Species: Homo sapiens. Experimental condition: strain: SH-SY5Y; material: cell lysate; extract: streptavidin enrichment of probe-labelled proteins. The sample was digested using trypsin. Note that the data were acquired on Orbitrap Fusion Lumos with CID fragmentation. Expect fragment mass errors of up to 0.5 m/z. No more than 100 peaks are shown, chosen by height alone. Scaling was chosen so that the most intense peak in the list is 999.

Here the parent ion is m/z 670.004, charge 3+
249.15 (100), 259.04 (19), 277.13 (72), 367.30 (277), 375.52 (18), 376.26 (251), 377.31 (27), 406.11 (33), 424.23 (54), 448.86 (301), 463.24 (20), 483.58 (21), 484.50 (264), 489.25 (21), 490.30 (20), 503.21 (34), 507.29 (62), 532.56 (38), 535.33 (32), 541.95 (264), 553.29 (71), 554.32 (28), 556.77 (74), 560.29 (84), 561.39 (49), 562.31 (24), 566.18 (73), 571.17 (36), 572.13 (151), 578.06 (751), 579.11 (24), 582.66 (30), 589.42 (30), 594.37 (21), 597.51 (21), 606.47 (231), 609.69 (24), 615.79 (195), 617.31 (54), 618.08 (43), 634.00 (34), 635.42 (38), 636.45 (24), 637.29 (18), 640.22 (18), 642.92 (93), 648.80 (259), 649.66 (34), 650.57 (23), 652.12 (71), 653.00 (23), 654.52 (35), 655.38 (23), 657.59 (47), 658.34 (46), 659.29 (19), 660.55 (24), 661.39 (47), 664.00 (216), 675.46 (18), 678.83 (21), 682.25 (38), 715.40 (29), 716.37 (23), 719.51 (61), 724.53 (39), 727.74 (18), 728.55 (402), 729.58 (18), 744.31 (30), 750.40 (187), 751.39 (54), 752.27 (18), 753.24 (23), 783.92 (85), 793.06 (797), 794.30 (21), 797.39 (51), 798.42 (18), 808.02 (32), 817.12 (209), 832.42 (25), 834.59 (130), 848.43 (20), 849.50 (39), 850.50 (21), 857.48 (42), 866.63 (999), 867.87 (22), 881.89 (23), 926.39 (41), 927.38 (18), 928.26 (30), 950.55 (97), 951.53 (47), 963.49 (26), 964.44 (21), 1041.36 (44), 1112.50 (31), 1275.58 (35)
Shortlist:
* YLM(ox)EEDEDAYK(tmt)K(tmt), 0.99
Modified residues: oxidation on M3, a TMT 6/10/11-plex tag on K11 and a TMT 6/10/11-plex tag on K12
Explained intensity: 67%
Protein: Large ribosomal subunit protein uL18 (RPL5, P46777)
Residues: 210-221
Taxon: Homo sapiens
Peak annotations: {"249.15": "a2", "277.13": "b2", "367.30": "y2++", "376.26": "y1", "377.31": "y1 13C", "424.23": "b3", "448.86": "y3++", "484.50": "y4++", "541.95": "y5++", "553.29": "b4", "554.32": "b4 13C", "572.13": "y10-H2O+++", "578.06": "y10+++", "606.47": "y6++", "615.79": "y11+++", "682.25": "b5", "728.55": "y8++", "783.92": "y9-H2O++", "793.06": "y9++", "797.39": "b6", "798.42": "b6 13C", "817.12": "b11++", "866.63": "y10++", "926.39": "b7", "927.38": "b7 13C", "950.55": "y4-NH3", "951.53": "y4-NH3 13C", "1041.36": "b8", "1112.50": "b9", "1275.58": "b10"}